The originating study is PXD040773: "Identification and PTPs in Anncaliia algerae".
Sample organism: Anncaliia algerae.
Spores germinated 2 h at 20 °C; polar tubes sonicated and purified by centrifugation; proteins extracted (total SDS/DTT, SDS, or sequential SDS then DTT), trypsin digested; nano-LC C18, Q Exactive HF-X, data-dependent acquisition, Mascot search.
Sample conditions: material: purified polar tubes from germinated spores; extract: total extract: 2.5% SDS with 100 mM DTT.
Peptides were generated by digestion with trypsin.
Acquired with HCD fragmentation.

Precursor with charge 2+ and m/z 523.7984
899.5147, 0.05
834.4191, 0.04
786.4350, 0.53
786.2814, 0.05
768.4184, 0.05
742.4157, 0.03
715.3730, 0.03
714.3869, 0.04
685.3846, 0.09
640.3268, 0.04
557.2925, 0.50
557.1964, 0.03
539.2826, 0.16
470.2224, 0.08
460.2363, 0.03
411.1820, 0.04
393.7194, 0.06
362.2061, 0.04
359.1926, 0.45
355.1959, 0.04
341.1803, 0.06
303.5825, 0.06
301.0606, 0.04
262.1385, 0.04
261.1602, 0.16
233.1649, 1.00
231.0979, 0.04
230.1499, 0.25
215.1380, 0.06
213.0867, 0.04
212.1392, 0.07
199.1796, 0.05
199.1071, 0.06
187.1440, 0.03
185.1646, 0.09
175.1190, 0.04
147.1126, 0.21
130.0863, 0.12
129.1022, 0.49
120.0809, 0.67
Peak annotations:
120.0809 F immonium
129.1022 y1-H2O
130.0863 y1-NH3
147.1126 y1
187.1440 internal-IT-CO
199.1071 internal-PT
212.1392 internal-TK-H2O
213.0867 internal-PD
215.1380 internal-IT
230.1499 internal-TK
233.1649 a2
261.1602 b2
262.1385 y2
341.1803 y3-H2O
359.1926 y3
362.2061 b3
393.7194 y7++
460.2363 y4
539.2826 y5-H2O
557.2925 y5
685.3846 y6
768.4184 b7-NH3
786.4350 y7
899.5147 y8
Rank 1: FITKPTPDK (confident)
Chemical formula: C49H79N11O14; Monoisotopic mass: 1045.5808 Da; Mass error: +1.4 ppm; Share of listed intensity explained: 88%; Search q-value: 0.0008; Protein's organism: Anncaliia algerae